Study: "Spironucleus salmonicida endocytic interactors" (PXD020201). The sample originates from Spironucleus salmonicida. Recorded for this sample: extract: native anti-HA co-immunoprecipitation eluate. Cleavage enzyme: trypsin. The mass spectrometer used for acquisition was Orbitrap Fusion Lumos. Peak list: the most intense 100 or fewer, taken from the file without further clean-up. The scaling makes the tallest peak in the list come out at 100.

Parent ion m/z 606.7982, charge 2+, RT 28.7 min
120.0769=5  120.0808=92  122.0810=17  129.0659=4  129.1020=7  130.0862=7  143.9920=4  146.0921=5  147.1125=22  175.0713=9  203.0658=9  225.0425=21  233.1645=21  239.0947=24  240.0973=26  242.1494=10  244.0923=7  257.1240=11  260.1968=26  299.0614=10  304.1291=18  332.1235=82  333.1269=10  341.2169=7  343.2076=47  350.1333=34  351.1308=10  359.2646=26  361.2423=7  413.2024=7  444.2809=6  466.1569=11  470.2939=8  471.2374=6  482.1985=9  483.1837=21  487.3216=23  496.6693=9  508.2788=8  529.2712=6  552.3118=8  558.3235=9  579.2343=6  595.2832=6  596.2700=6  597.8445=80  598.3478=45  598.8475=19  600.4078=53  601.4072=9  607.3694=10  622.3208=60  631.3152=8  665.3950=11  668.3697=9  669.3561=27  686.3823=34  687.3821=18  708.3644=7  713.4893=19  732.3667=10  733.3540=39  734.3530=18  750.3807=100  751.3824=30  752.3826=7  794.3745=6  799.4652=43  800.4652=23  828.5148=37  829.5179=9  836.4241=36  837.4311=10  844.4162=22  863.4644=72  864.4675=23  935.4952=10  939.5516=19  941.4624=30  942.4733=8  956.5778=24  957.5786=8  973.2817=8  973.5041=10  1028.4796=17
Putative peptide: DSFIQNM[Oxidation]TLK
Estimated confidence: near certain
Other possibilities: -
PTMs: oxidation on M7 | Bonds covered: 8 of 9 | Source protein: Clathrin heavy chain (SS50377_14164, V6LQ88) | Protein positions: 1002-1011 | Protein's organism: Spironucleus salmonicida | Observed mass: 1211.582 Da
Matched peaks: 120.0808 [immonium F], 129.1020 [y1-H2O], 130.0862 [y1-NH3], 147.1125 [y1], 175.0713 [a2], 203.0658 [b2], 260.1968 [y2], 332.1235 [b3-H2O], 333.1269 [b3-H2O isotope], 350.1333 [b3], 361.2423 [y3], 444.2809 [y4-CH4SO], 508.2788 [y4], 558.3235 [y5-CH4SO], 622.3208 [y5], 686.3823 [y6-CH4SO], 687.3821 [y6-CH4SO isotope], 732.3667 [y6-H2O], 733.3540 [y6-NH3], 734.3530 [y6-NH3 isotope], 750.3807 [y6], 751.3824 [y6 isotope], 752.3826 [y6 2nd isotope], 799.4652 [y7-CH4SO], 800.4652 [y7-CH4SO isotope], 863.4644 [y7], 864.4675 [y7 isotope]
Probable co-eluting peptide: QQQDLIQVLK/2 at m/z 606.85, with 257.1240 [b2], 359.2646 [y3], 487.3216 [y4], 600.4078 [y5], 713.4893 [y6], 828.5148 [y7], 956.5778 [y8]